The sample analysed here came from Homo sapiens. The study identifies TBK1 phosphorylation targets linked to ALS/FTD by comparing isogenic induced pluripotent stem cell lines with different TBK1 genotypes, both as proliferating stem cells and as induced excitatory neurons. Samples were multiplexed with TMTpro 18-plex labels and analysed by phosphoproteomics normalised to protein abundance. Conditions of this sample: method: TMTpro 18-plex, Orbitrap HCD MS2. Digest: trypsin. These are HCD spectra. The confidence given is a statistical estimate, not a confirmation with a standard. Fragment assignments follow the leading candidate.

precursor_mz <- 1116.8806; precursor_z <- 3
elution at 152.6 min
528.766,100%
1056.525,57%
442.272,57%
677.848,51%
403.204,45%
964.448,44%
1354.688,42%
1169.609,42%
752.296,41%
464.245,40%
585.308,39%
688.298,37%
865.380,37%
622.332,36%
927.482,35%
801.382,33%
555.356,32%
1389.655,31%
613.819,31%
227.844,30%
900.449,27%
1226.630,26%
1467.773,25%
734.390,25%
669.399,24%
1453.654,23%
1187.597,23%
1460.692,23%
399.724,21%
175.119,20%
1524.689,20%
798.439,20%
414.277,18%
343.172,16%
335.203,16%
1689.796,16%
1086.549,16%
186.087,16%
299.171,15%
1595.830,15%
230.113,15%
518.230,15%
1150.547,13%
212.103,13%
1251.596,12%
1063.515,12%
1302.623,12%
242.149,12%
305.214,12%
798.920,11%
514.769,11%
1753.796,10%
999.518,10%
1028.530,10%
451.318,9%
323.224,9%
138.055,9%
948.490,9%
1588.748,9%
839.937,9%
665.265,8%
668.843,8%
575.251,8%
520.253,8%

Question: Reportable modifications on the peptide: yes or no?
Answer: Yes, record a TMTpro tag on the N-terminus and oxidation on M23.

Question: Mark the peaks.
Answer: y1 = 175.119 | y3 = 403.204 | y4 = 518.230 | y5 = 665.265 | y6 = 752.296 | y7 = 865.380 | y8 = 964.448 | y9 = 1063.515 | y10 = 1150.547 | y11 = 1251.596 | y13 = 1453.654 | y14 = 1524.689 | y16 = 1753.796 | b1 = 442.272 | b2 = 555.356 | b3 = 669.399 | b3++ = 335.203 | b4 = 798.439 | b4++ = 399.724 | b5 = 927.482 | b5++ = 464.245 | b6 = 1056.525 | b6++ = 528.766 | b7 = 1169.609 | b7++ = 585.308 | b8 = 1226.630 | b8++ = 613.819 | b9 = 1354.688 | b9++ = 677.848 | b10 = 1467.773 | b10++ = 734.390 | b11 = 1595.830 | b14++ = 948.490 | y6-CH4SO = 688.298 | y7-CH4SO = 801.382 | y8-CH4SO = 900.449 | y9-CH4SO = 999.518 | y10-CH4SO = 1086.549 | y11-CH4SO = 1187.597 | y12-CH4SO = 1302.623 | y13-CH4SO = 1389.655 | y14-CH4SO = 1460.692 | y15-CH4SO = 1588.748 | y16-CH4SO = 1689.796 | b6-NH3++ = 520.253 | b9-H2O++ = 668.843 | b12-H2O++ = 839.937 | a1 = 414.277 | a6 = 1028.530 | int GQ = 186.087 | int QT-H2O = 212.103 | int QT = 230.113 | int QL = 242.149 | int LGQ = 299.171 | tag ion = 305.214

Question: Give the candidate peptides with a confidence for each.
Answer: [TMTpro]-HLNEEELGQLQTQASDTSVVLSM[Oxidation]DNNR, 99%